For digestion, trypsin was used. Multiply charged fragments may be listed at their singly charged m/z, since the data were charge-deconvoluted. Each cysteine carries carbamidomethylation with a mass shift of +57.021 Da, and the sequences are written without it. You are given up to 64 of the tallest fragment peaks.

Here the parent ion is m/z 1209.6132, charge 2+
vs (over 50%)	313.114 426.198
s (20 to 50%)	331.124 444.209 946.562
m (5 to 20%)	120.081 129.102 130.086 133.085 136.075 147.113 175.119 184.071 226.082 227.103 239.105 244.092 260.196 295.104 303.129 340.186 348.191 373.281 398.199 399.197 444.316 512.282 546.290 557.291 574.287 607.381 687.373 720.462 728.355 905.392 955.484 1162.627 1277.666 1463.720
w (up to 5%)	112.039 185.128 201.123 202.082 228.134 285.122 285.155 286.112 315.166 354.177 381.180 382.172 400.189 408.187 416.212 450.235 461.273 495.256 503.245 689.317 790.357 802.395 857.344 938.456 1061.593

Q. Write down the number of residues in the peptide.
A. The peptide has 21 residues.

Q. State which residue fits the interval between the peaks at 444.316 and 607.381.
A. The spacing of 163.065 matches tyrosine (Y), whose residue mass is 163.063.

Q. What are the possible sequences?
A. [+42.0106]-SNSILNGNLWDTDPELYAIIK (confidence 99%)

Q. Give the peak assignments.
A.
  147.113 y1
  260.196 y2
  373.281 y3
  444.316 y4
  607.381 y5
  720.462 y6
  946.562 y8
  1061.593 y9
  1162.627 y10
  1277.666 y11
  1463.720 y12
  244.092 b2
  331.124 b3
  444.209 b4
  557.291 b5
  728.355 b7
  955.484 b9
  129.102 y1-18
  130.086 y1-17
  226.082 b2-18
  313.114 b3-18
  426.198 b4-18
  938.456 b9-17
  303.129 a3
  416.212 a4
  184.071 internal NS-18
  185.128 internal AI
  201.123 internal SI
  202.082 internal NS
  227.103 internal PE
  228.134 internal LN
  285.155 internal LNG
  286.112 internal NGN
  315.166 internal NSI
  340.186 internal PEL
  348.191 internal LYA
  399.197 internal LNGN
  461.273 internal LYAI
  574.287 internal PELYA
  687.373 internal PELYAI
  136.075 imm(Y)

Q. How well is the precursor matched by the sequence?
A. The calculated value is m/z 1209.6130, and the resulting error is +0.2 ppm.

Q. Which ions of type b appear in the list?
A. b2, b3, b4, b5, b7 and b9.

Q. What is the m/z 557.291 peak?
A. m/z 557.291 represents b5, namely the first 5 residues (SNSIL), charge 1+.